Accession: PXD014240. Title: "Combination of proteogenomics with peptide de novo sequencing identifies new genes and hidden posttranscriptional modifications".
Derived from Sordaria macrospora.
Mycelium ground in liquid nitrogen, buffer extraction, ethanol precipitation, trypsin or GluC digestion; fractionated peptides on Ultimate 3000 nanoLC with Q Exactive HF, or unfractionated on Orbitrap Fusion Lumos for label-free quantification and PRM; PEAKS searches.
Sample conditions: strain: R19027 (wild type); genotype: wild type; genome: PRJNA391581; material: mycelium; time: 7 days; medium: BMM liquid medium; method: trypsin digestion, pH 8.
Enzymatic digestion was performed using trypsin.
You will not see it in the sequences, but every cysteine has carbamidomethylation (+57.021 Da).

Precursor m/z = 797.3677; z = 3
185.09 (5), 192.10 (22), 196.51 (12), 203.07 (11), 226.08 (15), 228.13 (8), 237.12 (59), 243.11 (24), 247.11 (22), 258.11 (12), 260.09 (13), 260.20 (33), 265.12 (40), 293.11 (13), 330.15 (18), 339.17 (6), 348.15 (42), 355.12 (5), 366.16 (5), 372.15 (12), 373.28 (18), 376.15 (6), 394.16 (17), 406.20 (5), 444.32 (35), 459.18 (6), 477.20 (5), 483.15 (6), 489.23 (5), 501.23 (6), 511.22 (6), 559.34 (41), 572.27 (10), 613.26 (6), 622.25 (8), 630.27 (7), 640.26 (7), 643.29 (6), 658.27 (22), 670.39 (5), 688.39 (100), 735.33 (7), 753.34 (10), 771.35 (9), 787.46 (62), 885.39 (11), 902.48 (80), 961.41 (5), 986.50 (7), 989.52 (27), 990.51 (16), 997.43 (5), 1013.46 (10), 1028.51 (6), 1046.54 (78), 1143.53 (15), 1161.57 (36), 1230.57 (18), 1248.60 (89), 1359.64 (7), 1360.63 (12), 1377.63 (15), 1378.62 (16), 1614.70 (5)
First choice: YTTYELNQESDGSDVQ[+0.9840]DALLK (prob. 99%)
Mods: deamidation on Q16
Monoisotopic mass: 2389.0809 Da
Error: +0.2 ppm
Cleavages seen: 17 of 20
Organism: Sordaria macrospora
Measured neutral mass: 2389.081 Da
Fragment annotation:
185.09 5 ?
192.10 22 ?
196.51 12 ?
203.07 11 internal-SD
226.08 15 ?
228.13 8 internal-LN
237.12 59 a2
243.11 24 internal-NQ
247.11 22 b2-18
258.11 12 internal-QE
260.09 13 internal-SDG
260.20 33 y2
265.12 40 b2
293.11 13 internal-YE
330.15 18 ?
339.17 6 ?
348.15 42 b3-18
355.12 5 ?
366.16 5 b3
372.15 12 internal-NQE
373.28 18 y3
376.15 6 internal-TYE-18
394.16 17 internal-TYE
406.20 5 internal-YEL
444.32 35 y4
459.18 6 internal-NQES
477.20 5 ?
483.15 6 ?
489.23 5 ?
501.23 6 ?
511.22 6 b4-18
559.34 41 y5
572.27 10 y11-18(2+)
613.26 6 ?
622.25 8 ?
630.27 7 a5
640.26 7 b5-18
643.29 6 ?
658.27 22 b5
670.39 5 y6-18
688.39 100 y6
735.33 7 ?
753.34 10 y14(2+)
771.35 9 b6
787.46 62 y7
885.39 11 b7
902.48 80 y8
961.41 5 ?
986.50 7 ?
989.52 27 y9
990.51 16 ?
997.43 5 ?
1013.46 10 b8
1028.51 6 ?
1046.54 78 y10
1143.53 15 ?
1161.57 36 y11
1230.57 18 y12-18
1248.60 89 y12
1359.64 7 y13-18
1360.63 12 y13-17
1377.63 15 y13
1378.62 16 ?
1614.70 5 ?